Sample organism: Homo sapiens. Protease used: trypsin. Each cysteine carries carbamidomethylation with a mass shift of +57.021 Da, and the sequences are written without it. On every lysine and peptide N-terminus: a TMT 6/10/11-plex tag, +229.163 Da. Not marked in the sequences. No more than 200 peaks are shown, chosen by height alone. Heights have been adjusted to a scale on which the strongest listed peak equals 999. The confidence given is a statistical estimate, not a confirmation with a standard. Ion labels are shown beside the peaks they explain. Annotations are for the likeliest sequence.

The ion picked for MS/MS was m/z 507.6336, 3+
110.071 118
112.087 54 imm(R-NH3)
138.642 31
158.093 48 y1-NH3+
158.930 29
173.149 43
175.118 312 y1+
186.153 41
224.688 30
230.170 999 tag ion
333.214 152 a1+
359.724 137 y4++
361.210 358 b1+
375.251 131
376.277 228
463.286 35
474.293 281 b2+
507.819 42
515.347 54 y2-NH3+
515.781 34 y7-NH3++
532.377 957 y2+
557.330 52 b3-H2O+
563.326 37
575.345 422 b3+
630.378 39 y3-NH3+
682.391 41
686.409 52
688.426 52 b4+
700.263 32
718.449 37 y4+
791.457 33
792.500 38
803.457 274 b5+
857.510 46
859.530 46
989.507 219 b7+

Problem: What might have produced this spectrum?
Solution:
#1 MLTIDADKR, 99%

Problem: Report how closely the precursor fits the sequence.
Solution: The calculated m/z equals 507.6339; accordingly, the error equals -0.5 ppm.